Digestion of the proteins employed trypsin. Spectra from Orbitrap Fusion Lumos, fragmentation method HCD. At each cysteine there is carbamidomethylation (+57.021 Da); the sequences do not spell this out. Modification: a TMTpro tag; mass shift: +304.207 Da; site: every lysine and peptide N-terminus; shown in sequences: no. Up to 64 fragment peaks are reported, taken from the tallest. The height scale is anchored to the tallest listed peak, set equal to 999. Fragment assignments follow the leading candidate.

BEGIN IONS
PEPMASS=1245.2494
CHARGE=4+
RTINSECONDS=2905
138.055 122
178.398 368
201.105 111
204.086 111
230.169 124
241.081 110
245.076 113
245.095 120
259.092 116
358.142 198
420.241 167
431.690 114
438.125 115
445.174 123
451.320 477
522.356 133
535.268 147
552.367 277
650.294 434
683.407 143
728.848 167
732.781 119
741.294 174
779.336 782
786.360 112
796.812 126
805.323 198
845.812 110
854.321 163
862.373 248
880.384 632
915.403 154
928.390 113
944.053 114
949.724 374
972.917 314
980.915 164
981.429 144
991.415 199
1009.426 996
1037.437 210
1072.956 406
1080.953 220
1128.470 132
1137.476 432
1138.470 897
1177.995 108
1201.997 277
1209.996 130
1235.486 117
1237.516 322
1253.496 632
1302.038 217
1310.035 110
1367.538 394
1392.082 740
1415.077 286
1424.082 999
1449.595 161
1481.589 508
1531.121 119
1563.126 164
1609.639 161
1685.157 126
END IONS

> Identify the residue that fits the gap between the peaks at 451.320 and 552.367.
The step is 101.047; threonine (T) has residue mass 101.048 and matches it.

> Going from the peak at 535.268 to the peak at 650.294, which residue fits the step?
That is a gap of 115.026, so it matches aspartate (D) (residue mass 115.027).

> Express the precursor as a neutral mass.
By the relation M = (m/z − 1.00728) × 4, M is 4976.968 Da.

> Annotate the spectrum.
y21++ 1424.08, b6 1009.43, b7 1138.47, b4 779.34, y21-CH4SO++ 1392.08, b5 880.38, b8 1253.50, b10 1481.59, y1 451.32, b3 650.29, y16++ 1137.48, y15++ 1072.96, b9 1367.54, y21+++ 949.72, y18++ 1237.52, y13++ 972.92, y21-H2O++ 1415.08, y17++ 1202.00, y2 552.37, b5-H2O 862.37, y19++ 1302.04, y14++ 1037.44, b6-H2O 991.42, b1 420.24, y9++ 728.85, y23++ 1563.13, b11 1609.64, y12++ 915.40, b2 535.27, a6 981.43, y3 683.41, y16-H2O++ 1128.47, y25++ 1685.16, internal-PM[Oxidation]EA 445.17, internal-PM[Oxidation] 245.10, y23-CH4SO++ 1531.12, b8-H2O 1235.49, internal-EE 259.09, internal-DE 245.08, y10++ 786.36, internal-EE-H2O 241.08

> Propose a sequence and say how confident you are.
DDDETEEDNNQDEYDPM[Oxidation]EAEEAEDEEDDRDEEEMTK
Posterior probability: 99%

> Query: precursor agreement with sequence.
The calculated m/z comes out at 1245.2448, for an error of +3.7 ppm.

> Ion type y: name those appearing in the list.
y1, y2, y3, y9, y10, y12, y13, y14, y15, y16, y17, y18, y19, y21, y23 and y25.